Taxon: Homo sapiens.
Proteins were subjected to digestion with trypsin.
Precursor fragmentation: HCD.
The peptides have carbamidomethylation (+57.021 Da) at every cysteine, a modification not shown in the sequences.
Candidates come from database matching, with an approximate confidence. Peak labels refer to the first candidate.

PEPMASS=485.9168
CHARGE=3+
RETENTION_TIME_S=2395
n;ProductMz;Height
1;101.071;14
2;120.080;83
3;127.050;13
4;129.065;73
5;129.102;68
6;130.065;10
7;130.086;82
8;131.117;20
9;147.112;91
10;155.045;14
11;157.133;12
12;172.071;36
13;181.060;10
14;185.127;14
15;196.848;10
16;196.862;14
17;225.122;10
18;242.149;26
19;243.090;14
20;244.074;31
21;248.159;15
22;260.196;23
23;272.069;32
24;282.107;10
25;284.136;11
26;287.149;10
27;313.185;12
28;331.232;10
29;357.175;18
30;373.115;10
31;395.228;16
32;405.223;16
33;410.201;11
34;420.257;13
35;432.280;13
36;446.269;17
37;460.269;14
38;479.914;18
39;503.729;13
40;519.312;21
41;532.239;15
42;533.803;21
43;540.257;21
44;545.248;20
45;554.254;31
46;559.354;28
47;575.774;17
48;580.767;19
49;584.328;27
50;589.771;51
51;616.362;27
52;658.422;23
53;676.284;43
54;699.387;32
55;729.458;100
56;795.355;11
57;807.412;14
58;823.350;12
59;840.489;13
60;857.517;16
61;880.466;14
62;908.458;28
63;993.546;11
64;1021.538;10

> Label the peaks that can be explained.
147.112: y1 +K, 260.196: y2 +I, 331.232: y3 +A, 432.280: y4 +T, 519.312: y5 +S, 616.362: y6 +P, 460.269: y8^2 +RF, 533.803: y9^2 +F, 584.328: y10^2 +T, 129.102: y1-H2O, 130.086: y1-NH3, 272.069: b2-NH3, 373.115: b3-NH3, 676.284: b5-NH3, 823.350: b6-NH3, 503.729: b8-H2O^2, 554.254: b9-H2O^2, 589.771: b10-H2O^2, 101.071: a1, 479.914: parent-H2O^3, 157.133: internal AI-CO, 185.127: internal AI, 357.175: internal PSTA, 405.223: internal TFR, 120.080: F immonium

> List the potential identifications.
* QCTFRFPSTAIK: 99%

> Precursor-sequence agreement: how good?
From the calculated m/z, 485.9186, an error of -3.7 ppm follows.

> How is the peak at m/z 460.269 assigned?
The signal at m/z 460.269 corresponds to y8^2, namely the last 8 residues (RFPSTAIK), charge 2+.

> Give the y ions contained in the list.
y1, y2, y3, y4, y5, y6, y8, y9 and y10.